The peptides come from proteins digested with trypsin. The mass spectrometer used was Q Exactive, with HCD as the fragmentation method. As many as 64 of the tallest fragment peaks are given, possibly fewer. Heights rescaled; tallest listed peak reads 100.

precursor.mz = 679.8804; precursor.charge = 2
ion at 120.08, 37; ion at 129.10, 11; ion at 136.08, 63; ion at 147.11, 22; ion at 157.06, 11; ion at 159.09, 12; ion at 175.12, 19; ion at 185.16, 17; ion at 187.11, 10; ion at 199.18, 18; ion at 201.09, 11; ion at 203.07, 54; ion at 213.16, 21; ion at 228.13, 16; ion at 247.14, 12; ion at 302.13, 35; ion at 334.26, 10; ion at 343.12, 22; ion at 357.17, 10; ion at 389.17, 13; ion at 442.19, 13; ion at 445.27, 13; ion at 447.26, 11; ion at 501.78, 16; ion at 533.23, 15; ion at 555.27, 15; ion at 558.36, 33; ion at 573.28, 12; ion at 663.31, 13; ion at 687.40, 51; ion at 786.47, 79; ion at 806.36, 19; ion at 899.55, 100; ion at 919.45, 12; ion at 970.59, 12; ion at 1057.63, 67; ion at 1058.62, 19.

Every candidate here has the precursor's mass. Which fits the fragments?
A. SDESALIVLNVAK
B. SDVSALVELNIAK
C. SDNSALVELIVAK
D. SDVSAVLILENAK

B

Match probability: 99%
Fragment annotation: y1 147.11 | y4 445.27 | y5 558.36 | y6 687.40 | y7 786.47 | y8 899.55 | y9 970.59 | y10 1057.63 | b2 203.07 | b3 302.13 | b4 389.17 | b6 573.28 | y1-H2O 129.10 | b5-H2O 442.19 | b6-H2O 555.27 | int(LV-CO) 185.16 | int(VS) 187.11 | int(LV) 213.16 | int(LN) 228.13 | int(ELN) 357.17